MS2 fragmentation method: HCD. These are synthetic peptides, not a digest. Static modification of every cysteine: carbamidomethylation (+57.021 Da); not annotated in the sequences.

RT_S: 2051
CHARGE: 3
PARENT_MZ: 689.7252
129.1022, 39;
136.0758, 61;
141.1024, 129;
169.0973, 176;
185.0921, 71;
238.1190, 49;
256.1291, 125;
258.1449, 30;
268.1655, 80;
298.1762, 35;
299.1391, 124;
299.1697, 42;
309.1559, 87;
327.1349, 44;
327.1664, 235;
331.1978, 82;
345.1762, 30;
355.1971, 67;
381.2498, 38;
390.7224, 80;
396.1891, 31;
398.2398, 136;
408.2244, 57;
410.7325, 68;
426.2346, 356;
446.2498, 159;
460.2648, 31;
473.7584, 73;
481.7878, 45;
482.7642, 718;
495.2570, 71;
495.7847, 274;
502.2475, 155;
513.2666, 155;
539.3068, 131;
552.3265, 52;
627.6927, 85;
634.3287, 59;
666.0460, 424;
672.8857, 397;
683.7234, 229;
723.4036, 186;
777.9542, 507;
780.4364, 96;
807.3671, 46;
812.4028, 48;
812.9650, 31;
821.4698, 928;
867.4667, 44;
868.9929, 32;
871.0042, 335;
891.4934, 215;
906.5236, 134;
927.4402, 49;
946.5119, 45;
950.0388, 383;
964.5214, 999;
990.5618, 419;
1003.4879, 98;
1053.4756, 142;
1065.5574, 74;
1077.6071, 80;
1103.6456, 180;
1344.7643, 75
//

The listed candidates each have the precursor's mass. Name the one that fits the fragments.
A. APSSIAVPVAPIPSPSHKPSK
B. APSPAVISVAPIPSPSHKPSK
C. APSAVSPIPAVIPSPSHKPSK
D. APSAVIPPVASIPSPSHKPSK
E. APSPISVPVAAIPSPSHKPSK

Option C, APSAVSPIPAVIPSPSHKPSK. The b and y ion matches total 18 for A, 18 for B, 25 for C, 19 for D and 15 for E.

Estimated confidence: probable, 95%
Competing matches: PASAVSPIPAVIPSPSHKPSK (unlikely, 5%)
Peak annotations (top candidate): y3 +PSK at 331.1978 | y7 at 780.4364 | y7²⁺ at 390.7224 | y8 +S at 867.4667 | y9 +P at 964.5214 | y9²⁺ at 482.7642 | y10 +I at 1077.6071 | y10²⁺ at 539.3068 | y13 +PAV at 1344.7643 | y13²⁺ at 672.8857 | y15²⁺ +PI at 777.9542 | y16²⁺ +S at 821.4698 | y17²⁺ +V at 871.0042 | y18²⁺ +A at 906.5236 | y19²⁺ +S at 950.0388 | y20³⁺ +P at 666.0460 | b2 +AP at 169.0973 | b3 +S at 256.1291 | b4 +A at 327.1664 | b5 +V at 426.2346 | b6 +S at 513.2666 | b8 +PI at 723.4036 | b10 +PA at 891.4934 | b11 +V at 990.5618 | b12 +I at 1103.6456 | b18²⁺ at 868.9929 | y1-H2O at 129.1022 | y9-H2O at 946.5119 | y9-H2O²⁺ at 473.7584 | b3-H2O at 238.1190 | b4-H2O at 309.1559 | b5-H2O at 408.2244 | b6-H2O at 495.2570 | a2 at 141.1024 | a4 at 299.1697 | a5 at 398.2398 | parent-H2O³⁺ at 683.7234 | internal PS at 185.0921 | internal SAV at 258.1449 | internal PAV at 268.1655 | internal SPI at 298.1762 | internal SAVS at 345.1762 | internal PSAV at 355.1971 | internal IPAV at 381.2498 | internal PSPSHK at 634.3287